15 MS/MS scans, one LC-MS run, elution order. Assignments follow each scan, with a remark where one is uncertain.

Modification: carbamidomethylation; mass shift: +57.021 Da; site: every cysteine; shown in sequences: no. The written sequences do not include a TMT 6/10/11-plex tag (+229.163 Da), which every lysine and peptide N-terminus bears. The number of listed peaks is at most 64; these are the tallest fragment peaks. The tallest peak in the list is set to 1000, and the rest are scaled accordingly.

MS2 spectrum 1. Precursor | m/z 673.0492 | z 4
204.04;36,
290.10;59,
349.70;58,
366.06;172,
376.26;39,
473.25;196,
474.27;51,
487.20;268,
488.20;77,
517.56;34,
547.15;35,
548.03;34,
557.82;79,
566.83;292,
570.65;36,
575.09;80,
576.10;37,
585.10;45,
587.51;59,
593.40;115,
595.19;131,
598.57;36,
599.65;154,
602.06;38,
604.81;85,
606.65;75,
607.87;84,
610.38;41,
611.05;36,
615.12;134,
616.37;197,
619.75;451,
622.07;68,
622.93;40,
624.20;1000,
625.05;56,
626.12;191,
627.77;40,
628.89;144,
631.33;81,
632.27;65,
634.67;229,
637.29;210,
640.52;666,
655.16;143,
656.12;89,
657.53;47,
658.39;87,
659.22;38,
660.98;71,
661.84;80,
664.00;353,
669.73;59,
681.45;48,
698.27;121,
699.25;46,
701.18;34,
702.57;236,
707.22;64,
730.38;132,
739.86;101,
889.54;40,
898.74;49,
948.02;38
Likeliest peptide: not identified
Precursor neutral mass: 2688.168 Da

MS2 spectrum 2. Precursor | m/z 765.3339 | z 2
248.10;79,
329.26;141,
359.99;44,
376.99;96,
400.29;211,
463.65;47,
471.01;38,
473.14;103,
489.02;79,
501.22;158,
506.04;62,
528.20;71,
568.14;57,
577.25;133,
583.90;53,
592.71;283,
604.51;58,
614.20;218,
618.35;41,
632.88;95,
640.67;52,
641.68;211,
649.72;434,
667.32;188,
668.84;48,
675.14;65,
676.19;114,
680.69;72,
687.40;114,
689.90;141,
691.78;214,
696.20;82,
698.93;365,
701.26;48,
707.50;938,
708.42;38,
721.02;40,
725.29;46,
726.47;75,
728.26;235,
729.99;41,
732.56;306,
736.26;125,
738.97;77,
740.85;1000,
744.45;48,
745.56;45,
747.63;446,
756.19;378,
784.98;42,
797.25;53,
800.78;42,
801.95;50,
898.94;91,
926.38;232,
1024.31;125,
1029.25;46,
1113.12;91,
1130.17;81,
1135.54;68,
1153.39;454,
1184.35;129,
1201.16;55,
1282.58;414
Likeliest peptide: VATLNS[+79.9663]EEEND - secure
Error: +2.3 ppm | Cleavages seen: 8 of 10 | Precursor neutral mass: 1528.653 Da | Peptide ends: one end was not made by the enzyme
Peak labels: 1153.39: b8, 1282.58: b9, 756.19: p-H2O++, 728.26: b5, 926.38: b7-H3PO4, 614.20: b4, 400.29: b2, 501.22: b3, 329.26: b1, 1184.35: b9-H3PO4 or y10-NH3, 1024.31: b7, 473.14: a3, 376.99: y3, 1113.12: y9-NH3, 1130.17: y9, 489.02: y4-NH3, 248.10: y2, 1135.54: b8-H2O, 506.04: y4, 1201.16: y10, 797.25: b6-H3PO4, 801.95: y6, 1029.25: y8, 359.99: y3-NH3, 784.98: y6-NH3

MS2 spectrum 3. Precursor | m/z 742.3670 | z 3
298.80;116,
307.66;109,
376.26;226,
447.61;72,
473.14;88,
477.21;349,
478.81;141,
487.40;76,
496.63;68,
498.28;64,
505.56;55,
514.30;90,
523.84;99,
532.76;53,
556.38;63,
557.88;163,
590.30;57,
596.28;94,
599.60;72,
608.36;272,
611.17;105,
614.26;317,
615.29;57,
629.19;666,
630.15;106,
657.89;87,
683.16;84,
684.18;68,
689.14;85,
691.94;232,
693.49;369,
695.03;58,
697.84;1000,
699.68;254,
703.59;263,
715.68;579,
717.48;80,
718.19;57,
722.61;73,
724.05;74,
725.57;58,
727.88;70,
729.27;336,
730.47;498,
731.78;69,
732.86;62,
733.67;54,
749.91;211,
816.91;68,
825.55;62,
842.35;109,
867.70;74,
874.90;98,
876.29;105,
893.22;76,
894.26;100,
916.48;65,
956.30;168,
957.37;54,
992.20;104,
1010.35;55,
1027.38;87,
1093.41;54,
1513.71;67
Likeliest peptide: ENSS[+79.9663]PSVTSANLDHTK - favoured; else ENS[+79.9663]SPSVTSANLDHTK - outside chance
Precursor neutral mass: 2224.079 Da
Peak labels, assuming the first: 629.19: b4-H3PO4, 477.21: y2, 729.27: y4, 614.26: y3, 608.36: y9++, 699.68: b12-H3PO4++, 376.26: y1, 749.91: y12++, 956.30: y6, 557.88: y8++, 478.81: y6++, 842.35: y5, 307.66: y3++, 630.15: b4-H3PO4 isotope, 876.29: b15-H3PO4++, 894.26: b6-NH3, 874.90: b14++, 596.28: y3-H2O, 514.30: y7++, 473.14: b2, 1027.38: y7, 657.89: y10++, 683.16: b11-H2O++, 893.22: b6-H2O, 1513.71: b13-H3PO4, 916.48: b15-H2O++, 556.38: b8++, 615.29: y3 isotope, 1010.35: b7, 957.37: y6 isotope, 1093.41: b8-H2O

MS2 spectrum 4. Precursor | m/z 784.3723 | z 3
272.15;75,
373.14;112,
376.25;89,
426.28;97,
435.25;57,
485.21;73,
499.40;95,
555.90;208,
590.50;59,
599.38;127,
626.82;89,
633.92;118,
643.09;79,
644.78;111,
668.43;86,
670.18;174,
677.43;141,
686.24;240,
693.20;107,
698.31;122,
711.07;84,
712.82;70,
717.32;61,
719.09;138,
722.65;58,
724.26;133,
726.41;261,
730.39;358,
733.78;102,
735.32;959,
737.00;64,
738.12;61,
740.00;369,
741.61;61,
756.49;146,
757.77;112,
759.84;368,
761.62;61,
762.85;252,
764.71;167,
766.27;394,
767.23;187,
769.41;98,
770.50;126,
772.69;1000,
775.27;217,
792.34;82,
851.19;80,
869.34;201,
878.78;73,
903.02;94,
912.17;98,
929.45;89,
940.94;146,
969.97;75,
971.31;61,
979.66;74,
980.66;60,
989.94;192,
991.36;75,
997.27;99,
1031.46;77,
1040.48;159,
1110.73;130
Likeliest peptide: PSAPESAQLSSSET[+79.9663]PEATPR - uncertain; else PSAPESAQLSS[+79.9663]SETPEATPR - outside chance; else PSAPESAQLSSS[+79.9663]ETPEATPR - outside chance; else PSAPESAQLS[+79.9663]SSETPEATPR - outside chance
Precursor neutral mass: 2350.095 Da
Peak labels, assuming the first: 686.24: b12++, 869.34: b7, 989.94: b17++, 670.18: y6, 1040.48: b18++ or b19-H3PO4++, 940.94: b17-H3PO4++, 677.43: b12-H2O++ or y12++, 599.38: b10++, 633.92: b11-H2O++, 373.14: y3, 693.20: b5-H2O or y13-H3PO4++, 997.27: b8, 792.34: b14-H3PO4++, 851.19: y7, 643.09: b11++, 1031.46: b18-H2O++, 991.36: b18-H3PO4++, 272.15: y2

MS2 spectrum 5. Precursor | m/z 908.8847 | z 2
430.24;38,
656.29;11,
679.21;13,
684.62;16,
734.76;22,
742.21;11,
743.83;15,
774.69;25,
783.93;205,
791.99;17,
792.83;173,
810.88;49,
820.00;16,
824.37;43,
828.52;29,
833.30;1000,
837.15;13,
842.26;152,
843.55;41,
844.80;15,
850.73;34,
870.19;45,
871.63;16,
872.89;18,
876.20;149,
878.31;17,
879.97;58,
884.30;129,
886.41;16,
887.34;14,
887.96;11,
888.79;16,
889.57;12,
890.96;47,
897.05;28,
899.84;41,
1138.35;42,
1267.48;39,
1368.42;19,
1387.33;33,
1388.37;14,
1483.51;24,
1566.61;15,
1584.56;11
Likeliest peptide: SLPEES[+79.9663]GEETDTVD - probable
Error: +2.6 ppm | Cleavages seen: 6 of 13 | Precursor neutral mass: 1815.755 Da | Peptide ends: one end was not made by the enzyme
Peak labels: 1138.35: b8, 899.84: p-H2O++, 1267.48: b9, 430.24: b2, 1387.33: y12, 1483.51: b11, 1388.37: y12 isotope, 679.21: y6, 1584.56: b12, 656.29: b4

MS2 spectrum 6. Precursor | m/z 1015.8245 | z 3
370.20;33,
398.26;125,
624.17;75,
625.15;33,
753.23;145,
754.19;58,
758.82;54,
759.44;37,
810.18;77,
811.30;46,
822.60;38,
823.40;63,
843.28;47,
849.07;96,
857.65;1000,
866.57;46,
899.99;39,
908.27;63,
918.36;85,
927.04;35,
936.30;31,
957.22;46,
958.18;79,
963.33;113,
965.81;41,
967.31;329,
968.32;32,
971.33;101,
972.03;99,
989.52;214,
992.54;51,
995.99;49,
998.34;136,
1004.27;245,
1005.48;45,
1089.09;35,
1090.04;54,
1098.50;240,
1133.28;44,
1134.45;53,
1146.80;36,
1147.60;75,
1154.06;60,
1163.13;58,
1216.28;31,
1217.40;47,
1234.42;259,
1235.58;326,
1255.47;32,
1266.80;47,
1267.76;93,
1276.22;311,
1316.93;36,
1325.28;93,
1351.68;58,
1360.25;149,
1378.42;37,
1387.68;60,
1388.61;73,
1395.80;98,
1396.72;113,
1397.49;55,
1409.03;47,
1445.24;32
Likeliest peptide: PAPEEGPPELNRQSPNSSSAATSVAS[+79.9663]R - outside chance; else PAPEEGPPELNRQS[+79.9663]PNSSSAATSVASR - outside chance; else PAPEEGPPELNRQSPNSSSAATS[+79.9663]VASR - outside chance; else PAPEEGPPELNRQSPNSS[+79.9663]SAATSVASR - outside chance
Precursor neutral mass: 3044.452 Da
Peak labels, assuming the first: 857.65: b14-H2O++ or b14-NH3++, 1276.22: y24++, 1004.27: b8, 1360.25: y26++, 753.23: b5, 998.34: y10-H2O, 398.26: b2, 963.33: b16-NH3++ or b16-H2O++, 972.03: b16++, 1267.76: b23++, 918.36: y10-H3PO4, 810.18: b6, 624.17: b4, 843.28: y16++, 1217.40: y12, 811.30: b6 isotope, 1133.28: b9, 1316.93: b24++, 1146.80: y22++, 370.20: a2, 625.15: b4 isotope

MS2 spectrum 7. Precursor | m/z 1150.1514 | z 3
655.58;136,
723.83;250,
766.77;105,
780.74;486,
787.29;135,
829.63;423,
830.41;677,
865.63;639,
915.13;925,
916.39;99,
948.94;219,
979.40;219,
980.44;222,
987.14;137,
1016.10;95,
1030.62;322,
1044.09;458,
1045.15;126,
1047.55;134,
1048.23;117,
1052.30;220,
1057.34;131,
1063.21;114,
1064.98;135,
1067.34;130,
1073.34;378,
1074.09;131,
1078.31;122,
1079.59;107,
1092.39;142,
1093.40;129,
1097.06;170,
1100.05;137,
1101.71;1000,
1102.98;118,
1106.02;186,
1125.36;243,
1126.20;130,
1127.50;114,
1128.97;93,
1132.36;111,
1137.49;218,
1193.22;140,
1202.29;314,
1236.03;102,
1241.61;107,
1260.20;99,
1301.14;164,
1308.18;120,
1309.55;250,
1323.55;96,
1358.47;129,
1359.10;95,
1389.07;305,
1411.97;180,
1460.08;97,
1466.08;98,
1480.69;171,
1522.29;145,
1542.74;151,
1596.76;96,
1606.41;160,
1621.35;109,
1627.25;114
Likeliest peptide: CGSGPVHISGQHLVAVEEDAES[+79.9663]EDEDEED - secure
Error: +5.4 ppm | Cleavages seen: 12 of 28 | Precursor neutral mass: 3447.432 Da | Peptide ends: one end was not made by the enzyme
Peak labels: 1101.71: b19++, 915.13: b16++, 830.41: b14++, 865.63: b15++, 780.74: b13++, 1044.09: b18++, 1073.34: b28-H3PO4+++, 1309.55: b11, 723.83: b12++, 979.40: b17++, 1137.49: b20++, 1106.02: b28+++, 1542.74: b13-NH3, 655.58: b11++, 787.29: b6, 1358.47: b24-H3PO4++, 1078.31: y9-H3PO4, 1236.03: b22-H3PO4++

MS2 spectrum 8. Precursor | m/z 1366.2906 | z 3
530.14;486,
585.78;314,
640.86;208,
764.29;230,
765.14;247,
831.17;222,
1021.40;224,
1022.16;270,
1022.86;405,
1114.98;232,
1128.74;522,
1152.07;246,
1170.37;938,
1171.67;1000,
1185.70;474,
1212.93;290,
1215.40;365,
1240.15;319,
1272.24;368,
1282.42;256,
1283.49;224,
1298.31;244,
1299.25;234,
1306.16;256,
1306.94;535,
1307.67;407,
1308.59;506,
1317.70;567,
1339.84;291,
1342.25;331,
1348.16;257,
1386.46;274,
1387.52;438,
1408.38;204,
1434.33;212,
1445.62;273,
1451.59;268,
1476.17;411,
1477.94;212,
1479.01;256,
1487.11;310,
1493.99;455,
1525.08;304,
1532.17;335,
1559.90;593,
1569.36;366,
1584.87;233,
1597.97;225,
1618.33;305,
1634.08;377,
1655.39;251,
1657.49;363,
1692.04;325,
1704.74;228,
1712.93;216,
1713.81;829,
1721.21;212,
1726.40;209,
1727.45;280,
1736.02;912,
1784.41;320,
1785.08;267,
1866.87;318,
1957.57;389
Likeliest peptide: GQN[+0.9840]GEDLS[+79.9663]TGGASPSAEGEPMSESLVQPGHDSEATK at M+1 - favoured; else GQNGEDLSTGGAS[+79.9663]PSAEGEPMSESLVQPGHDSEATK at M+2 - outside chance
Precursor neutral mass: 4095.850 Da (M+1 peak)
Peak labels, assuming the first: 1171.67: b10-H3PO4, 1306.94: y23++, 1308.59: b11-H2O, 530.14: b3, 1185.70: b22++, 585.78: y9++, 1386.46: b13-H3PO4, 1114.98: y19++, 764.29: y5, 1597.97: y13, 1021.40: y17++, 831.17: b6

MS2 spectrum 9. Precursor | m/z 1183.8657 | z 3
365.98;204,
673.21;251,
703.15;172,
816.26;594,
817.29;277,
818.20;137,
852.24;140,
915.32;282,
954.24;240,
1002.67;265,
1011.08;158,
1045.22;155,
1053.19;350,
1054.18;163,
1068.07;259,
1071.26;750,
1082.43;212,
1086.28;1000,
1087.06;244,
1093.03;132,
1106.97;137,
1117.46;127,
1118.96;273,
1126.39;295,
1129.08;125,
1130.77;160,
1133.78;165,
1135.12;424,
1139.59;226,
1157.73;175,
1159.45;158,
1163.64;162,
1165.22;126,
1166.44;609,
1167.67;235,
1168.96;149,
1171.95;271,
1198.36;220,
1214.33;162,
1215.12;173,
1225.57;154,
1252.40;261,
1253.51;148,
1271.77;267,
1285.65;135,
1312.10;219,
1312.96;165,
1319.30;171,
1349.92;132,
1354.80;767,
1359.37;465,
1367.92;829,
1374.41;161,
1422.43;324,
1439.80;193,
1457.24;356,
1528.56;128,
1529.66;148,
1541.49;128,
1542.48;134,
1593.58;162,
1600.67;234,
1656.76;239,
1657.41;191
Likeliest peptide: unknown
Precursor neutral mass: 3548.575 Da

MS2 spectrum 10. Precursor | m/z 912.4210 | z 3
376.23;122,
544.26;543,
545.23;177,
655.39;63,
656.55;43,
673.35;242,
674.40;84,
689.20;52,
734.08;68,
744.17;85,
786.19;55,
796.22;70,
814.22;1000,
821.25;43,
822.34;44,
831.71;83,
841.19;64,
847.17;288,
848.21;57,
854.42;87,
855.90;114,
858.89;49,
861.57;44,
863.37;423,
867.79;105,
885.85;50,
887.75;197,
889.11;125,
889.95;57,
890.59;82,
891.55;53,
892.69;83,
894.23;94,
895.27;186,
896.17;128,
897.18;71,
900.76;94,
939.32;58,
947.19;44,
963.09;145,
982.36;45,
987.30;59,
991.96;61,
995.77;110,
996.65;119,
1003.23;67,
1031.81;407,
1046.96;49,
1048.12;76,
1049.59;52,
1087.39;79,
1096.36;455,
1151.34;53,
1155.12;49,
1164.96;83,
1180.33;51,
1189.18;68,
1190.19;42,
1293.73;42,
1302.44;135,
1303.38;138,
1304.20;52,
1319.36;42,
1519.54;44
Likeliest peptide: YAGS[+79.9663]GEEDALSEEDDLAEPAK at M+1 - favoured; else YAGSGEEDALS[+79.9663]EEDDLAEPAK at M+1 - outside chance
Precursor neutral mass: 2734.241 Da (M+1 peak)
Peak labels, assuming the first: 544.26: y3, 1096.36: b18++, 1031.81: b17++, 673.35: y4, 545.23: y3 isotope, 1303.38: b10 isotope, 1302.44: b10, 376.23: y1, 995.77: b16++ or y16++, 674.40: y4 isotope, 890.59: b15-H3PO4++, 1003.23: b7, 655.39: y4-H2O, 939.32: b15++, 1046.96: b18-H3PO4++, 982.36: b17-H3PO4++

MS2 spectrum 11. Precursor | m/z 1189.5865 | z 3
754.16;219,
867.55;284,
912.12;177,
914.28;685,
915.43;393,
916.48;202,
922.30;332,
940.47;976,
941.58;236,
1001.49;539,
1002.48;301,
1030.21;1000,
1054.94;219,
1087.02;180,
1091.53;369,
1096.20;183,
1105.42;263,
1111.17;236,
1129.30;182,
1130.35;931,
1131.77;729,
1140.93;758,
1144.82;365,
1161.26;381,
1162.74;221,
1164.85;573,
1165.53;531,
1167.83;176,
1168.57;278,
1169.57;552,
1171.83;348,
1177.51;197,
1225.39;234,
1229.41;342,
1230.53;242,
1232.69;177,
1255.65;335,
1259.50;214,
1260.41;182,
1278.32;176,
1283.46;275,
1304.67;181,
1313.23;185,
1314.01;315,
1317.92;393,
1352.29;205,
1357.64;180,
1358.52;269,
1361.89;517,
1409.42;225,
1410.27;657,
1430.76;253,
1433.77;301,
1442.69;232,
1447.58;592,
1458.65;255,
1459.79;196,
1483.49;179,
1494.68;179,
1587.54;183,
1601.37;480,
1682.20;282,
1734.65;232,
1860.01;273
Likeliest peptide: GHTQTWPDTSS[+79.9663]PEVM[+15.9949]QTQVESPLLQSK at M+1 - uncertain; else GHTQTWPDTS[+79.9663]SPEVM[+15.9949]QTQVESPLLQSK at M+1 - outside chance; else GHTQTWPDT[+79.9663]SSPEVM[+15.9949]QTQVESPLLQSK at M+1 - outside chance; else GHT[+79.9663]QTWPDTSSPEVM[+15.9949]QTQVESPLLQSK at M+1 - outside chance
Precursor neutral mass: 3565.738 Da (M+1 peak)
Peak labels, assuming the first: 1030.21: y16++, 1130.35: y8, 914.28: y6, 1169.57: b19-H3PO4++, 1001.49: y7, 915.43: y6 isotope, 1229.41: y9, 1314.01: y21++, 1002.48: y7 isotope, 1458.65: y11, 1230.53: y9 isotope, 1225.39: a9, 1734.65: b14-H3PO4, 1409.42: b11-H3PO4, 754.16: b5 or b11++, 1459.79: y11 isotope, 1357.64: y10 or y22-H3PO4++

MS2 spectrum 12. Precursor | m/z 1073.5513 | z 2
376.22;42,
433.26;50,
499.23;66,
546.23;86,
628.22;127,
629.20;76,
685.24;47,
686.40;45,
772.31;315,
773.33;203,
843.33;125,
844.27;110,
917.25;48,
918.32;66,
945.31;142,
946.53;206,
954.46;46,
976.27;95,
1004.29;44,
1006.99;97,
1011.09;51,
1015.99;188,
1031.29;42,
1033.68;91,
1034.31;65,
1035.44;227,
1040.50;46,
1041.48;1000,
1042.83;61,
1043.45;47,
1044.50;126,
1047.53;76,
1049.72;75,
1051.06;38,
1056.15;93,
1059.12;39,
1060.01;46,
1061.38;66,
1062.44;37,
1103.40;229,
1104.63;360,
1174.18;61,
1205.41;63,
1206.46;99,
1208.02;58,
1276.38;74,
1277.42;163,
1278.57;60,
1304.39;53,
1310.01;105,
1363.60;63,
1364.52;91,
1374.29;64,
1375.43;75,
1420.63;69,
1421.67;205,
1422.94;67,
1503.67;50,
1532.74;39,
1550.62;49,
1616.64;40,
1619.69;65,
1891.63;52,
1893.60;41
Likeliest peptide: SLS[+79.9663]EGPYPYAPELGK - uncertain; else S[+79.9663]LSEGPYPYAPELGK - uncertain
Precursor neutral mass: 2145.088 Da
Peak labels, assuming the first: 772.31: y5, 1103.40: y8, 773.33: y5 isotope, 945.31: b7-H3PO4, 628.22: b4-H3PO4, 843.33: y6, 546.23: y3, 1276.38: b10-H3PO4, 1420.63: y11, 499.23: b3-H3PO4, 1205.41: b9-H3PO4, 1363.60: y10, 433.26: y2, 1043.45: b7, 685.24: b5-H3PO4, 376.22: y1, 1532.74: y12-NH3

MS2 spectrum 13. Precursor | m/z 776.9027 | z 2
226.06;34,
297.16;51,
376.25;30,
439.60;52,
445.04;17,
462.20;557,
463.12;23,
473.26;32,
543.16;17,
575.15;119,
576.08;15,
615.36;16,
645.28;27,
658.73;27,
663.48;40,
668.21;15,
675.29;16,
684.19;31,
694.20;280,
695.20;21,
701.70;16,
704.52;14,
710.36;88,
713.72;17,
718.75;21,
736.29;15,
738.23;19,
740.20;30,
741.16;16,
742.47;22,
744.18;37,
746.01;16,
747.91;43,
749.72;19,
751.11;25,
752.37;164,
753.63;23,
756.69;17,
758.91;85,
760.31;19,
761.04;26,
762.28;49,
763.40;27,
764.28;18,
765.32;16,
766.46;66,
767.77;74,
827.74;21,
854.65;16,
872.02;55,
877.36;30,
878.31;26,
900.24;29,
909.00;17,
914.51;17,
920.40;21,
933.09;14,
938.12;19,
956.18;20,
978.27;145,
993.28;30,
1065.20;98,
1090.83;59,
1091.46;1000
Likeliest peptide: LASNS[+79.9663]PVLPQAF - favoured; else LAS[+79.9663]NSPVLPQAF - outside chance
Precursor neutral mass: 1551.791 Da
Peak labels, assuming the first: 1091.46: b8, 462.20: y4, 978.27: b7, 575.15: y5, 767.77: p-H2O++, 473.26: a3, 684.19: b5-H3PO4, 463.12: y4 isotope, 920.40: y8-H2O, 576.08: y5 isotope

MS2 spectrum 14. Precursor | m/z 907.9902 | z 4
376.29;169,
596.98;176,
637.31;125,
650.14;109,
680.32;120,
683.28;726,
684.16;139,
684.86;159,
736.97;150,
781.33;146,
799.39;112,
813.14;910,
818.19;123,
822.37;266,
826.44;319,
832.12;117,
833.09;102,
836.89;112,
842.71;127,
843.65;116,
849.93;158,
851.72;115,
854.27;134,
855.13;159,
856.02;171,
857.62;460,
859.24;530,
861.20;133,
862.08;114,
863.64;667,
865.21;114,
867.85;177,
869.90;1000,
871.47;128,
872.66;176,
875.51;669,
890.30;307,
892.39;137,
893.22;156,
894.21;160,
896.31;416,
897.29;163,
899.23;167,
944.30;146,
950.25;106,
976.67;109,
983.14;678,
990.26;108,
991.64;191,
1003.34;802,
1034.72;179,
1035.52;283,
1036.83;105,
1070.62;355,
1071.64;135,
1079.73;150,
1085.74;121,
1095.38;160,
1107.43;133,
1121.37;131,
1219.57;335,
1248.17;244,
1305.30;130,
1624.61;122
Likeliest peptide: TAPLAPLQNGPSLASKPSS[+79.9663]PPPPQQFVVQH - favoured; else TAPLAPLQNGPSLASKPS[+79.9663]SPPPPQQFVVQH - outside chance
Precursor neutral mass: 3627.932 Da
Peak labels, assuming the first: 813.14: y20+++ or y14++, 1003.34: b16++, 683.28: b5, 983.14: y25+++, 875.51: b7-H2O, 1070.62: y17++, 1219.57: y20++, 1035.52: y16++, 991.64: y15++, 1095.38: b18++, 1079.73: y9, 684.16: b5 isotope, 637.31: y11++, 1624.61: y14 or b28-H3PO4++

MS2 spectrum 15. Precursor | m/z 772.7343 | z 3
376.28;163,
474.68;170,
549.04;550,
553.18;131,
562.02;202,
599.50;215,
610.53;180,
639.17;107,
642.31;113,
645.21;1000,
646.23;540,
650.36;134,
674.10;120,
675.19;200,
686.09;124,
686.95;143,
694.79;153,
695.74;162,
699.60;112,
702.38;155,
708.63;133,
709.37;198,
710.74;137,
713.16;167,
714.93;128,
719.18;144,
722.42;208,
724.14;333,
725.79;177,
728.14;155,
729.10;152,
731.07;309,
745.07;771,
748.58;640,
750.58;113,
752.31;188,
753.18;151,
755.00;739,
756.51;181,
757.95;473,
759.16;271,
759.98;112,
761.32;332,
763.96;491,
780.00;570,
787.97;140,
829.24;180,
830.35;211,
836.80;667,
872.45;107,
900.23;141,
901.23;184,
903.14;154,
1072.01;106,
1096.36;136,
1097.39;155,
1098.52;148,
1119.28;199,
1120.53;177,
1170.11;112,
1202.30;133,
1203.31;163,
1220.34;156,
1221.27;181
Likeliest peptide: PSPQLS[+79.9663]AETPVAALPEFPR - uncertain; else PS[+79.9663]PQLSAETPVAALPEFPR - outside chance; else PSPQLSAET[+79.9663]PVAALPEFPR - outside chance
Precursor neutral mass: 2315.181 Da
Peak labels, assuming the first: 645.21: y5, 836.80: b14++, 780.00: b13++, 549.04: y10++, 646.23: y5 isotope, 731.07: b13-H3PO4++, 599.50: y11++, 1119.28: b8, 752.31: b5, 901.23: b6-H2O, 829.24: y7, 610.53: b9++ or b10-H3PO4++, 1220.34: b9, 903.14: y16++ or y17-H3PO4++, 1096.36: y10, 650.36: b10-H2O++, 708.63: b11++, 699.60: y13++ or b11-H2O++, 639.17: b4

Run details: The sample analysed here came from Mus musculus. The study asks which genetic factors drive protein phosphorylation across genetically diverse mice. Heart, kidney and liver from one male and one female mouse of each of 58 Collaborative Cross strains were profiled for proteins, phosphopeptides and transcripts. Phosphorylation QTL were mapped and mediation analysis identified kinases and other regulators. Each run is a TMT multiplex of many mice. The sample: strain: Collaborative Cross strains (mixed in multiplex); material: liver; treatment: fasted 6 hours; extract: Fe-NTA phosphopeptide enrichment; multiplexed samples: male and female mice of 58 Collaborative Cross strains plus pooled reference. Digested with trypsin. Precursors were fragmented using CID. Low-resolution MS/MS; allow 0.5 m/z on fragment masses.